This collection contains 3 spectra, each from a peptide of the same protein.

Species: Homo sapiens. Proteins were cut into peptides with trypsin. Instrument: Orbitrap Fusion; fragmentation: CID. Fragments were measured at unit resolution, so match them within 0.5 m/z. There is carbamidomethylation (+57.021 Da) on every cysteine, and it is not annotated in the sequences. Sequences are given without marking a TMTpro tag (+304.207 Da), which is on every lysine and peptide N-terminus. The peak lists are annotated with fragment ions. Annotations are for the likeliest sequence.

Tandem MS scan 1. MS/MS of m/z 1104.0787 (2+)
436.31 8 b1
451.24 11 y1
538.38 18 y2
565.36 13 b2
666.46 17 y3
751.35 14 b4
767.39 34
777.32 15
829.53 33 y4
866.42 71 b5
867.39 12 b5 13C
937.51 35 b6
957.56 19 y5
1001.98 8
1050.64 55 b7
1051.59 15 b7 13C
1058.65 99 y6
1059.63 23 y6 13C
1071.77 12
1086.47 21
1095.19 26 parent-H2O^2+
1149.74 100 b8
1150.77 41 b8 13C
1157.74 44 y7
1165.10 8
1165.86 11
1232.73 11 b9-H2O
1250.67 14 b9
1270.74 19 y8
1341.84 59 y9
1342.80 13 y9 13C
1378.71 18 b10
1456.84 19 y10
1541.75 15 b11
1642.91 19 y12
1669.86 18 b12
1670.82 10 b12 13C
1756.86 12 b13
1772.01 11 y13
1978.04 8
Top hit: MEGEDALVTQYQSK, 99%

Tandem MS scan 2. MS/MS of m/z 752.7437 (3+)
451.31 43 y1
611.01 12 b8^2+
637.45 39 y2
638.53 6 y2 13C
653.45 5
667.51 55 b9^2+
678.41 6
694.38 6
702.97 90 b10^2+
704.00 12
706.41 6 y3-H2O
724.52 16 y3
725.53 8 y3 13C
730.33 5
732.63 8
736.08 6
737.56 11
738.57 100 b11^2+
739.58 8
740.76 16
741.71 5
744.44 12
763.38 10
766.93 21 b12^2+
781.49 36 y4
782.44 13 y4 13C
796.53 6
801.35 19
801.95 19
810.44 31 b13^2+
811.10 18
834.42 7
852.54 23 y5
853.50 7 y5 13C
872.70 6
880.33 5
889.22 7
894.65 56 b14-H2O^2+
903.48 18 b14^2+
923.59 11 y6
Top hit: HLFSSTENLAAGSWK, 99%

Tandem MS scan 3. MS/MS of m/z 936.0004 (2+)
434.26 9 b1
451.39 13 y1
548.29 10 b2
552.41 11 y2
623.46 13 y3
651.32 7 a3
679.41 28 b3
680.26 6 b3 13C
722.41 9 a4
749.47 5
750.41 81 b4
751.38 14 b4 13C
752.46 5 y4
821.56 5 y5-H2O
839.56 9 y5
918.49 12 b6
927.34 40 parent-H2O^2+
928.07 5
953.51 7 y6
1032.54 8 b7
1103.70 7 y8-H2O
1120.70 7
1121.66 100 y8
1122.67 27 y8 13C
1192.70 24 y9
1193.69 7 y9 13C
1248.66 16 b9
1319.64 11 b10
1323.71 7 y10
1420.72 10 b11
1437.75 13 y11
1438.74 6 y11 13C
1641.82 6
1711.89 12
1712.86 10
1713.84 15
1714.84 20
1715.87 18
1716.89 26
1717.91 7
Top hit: ENMAPANSEATK, 99%

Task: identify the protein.
Rab11 family-interacting protein 1 (RAB11FIP1, Q6WKZ4).

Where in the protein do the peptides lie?
HLFSSTENLAAGSWK (353-367), ENMAPANSEATK (410-421), MEGEDALVTQYQSK (913-926).

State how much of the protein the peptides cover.
Covered: 41 of 1283 residues = 3%.